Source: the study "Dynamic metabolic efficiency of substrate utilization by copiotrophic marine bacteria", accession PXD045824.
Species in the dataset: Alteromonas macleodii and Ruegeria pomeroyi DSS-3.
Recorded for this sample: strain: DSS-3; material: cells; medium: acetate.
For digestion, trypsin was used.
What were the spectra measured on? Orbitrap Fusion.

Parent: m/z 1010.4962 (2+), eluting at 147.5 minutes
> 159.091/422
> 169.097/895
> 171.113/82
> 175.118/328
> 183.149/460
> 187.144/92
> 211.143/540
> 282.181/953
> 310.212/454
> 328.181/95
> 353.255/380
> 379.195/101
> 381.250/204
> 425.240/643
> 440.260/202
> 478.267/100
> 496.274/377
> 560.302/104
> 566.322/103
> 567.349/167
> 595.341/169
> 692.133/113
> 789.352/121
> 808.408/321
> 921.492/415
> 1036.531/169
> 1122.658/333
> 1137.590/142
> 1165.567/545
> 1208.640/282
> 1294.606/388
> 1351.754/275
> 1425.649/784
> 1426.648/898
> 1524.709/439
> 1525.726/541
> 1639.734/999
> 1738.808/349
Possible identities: {"APLVDVMEEDLNQFLMR": 0.99}
Formula: C88H142N22O28S2 | Theoretical neutral mass: 2018.9805 Da | Error: -1.3 ppm | From protein: Metallo-beta-lactamase family protein (SPO2760, Q5LPT9) | Position in protein: 497-513 | Measured neutral mass: 2018.978 Da
Peak identities:
y13: 1639.734
b3: 282.181
y11 iso1: 1426.648
b2: 169.097
y11: 1425.649
internal PLVD: 425.240
y9: 1165.567
y12 iso1: 1525.726
internal PL: 211.143
internal PL-CO: 183.149
internal PLV: 310.212
y12: 1524.709
y7: 921.492
y10: 1294.606
a4: 353.255
b5: 496.274
y14: 1738.808
y1: 175.118
y6: 808.408
b4: 381.250
y8: 1036.531
b6: 595.341
a6: 567.349
b5-H2O: 478.267